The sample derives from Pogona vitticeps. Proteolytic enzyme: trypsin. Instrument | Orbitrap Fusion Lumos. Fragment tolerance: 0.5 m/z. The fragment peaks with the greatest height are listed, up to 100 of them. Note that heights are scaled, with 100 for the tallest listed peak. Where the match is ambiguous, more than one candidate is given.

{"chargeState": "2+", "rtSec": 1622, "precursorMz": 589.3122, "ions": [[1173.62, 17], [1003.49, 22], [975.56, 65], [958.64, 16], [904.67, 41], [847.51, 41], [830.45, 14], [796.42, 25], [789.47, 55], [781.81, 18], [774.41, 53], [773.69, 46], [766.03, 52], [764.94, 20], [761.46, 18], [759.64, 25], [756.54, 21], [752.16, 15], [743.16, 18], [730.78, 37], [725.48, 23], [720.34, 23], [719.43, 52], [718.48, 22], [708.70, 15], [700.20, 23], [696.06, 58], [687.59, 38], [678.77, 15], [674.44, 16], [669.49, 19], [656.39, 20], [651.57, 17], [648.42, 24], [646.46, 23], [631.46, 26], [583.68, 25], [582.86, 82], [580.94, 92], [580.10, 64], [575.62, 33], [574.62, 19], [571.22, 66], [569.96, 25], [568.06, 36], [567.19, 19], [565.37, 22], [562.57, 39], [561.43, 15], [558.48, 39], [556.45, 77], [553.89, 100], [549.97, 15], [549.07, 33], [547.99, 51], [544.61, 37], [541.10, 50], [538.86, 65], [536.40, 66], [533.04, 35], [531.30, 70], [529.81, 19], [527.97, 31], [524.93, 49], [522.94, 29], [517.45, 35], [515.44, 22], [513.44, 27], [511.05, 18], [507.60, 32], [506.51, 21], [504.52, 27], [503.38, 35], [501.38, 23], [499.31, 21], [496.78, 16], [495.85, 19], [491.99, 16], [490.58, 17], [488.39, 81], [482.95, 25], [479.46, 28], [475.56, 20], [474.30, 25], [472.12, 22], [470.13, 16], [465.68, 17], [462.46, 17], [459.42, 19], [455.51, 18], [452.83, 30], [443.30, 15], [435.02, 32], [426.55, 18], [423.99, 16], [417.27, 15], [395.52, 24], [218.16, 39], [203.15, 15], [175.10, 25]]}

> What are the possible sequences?
1) TTADGTKVTQR | very high

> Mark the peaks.
| m/z | ion |
|---|---|
| 488.39 | y9²⁺ |
| 538.86 | y10²⁺ |
| 975.56 | y9 |
| 580.10 | precursor-H2O²⁺ |
| 789.47 | y7 |
| 774.41 | b8 |
| 904.67 | y8 |
| 503.38 | y4 |
| 452.83 | y8²⁺ |
| 631.46 | y5 |
| 175.10 | y1 or a2 |
| 395.52 | y7²⁺ |
| 1003.49 | b10 |
| 203.15 | b2 |

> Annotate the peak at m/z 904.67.
That peak, m/z 904.67, is y8: the last 8 residues (DGTKVTQR), charge 1+.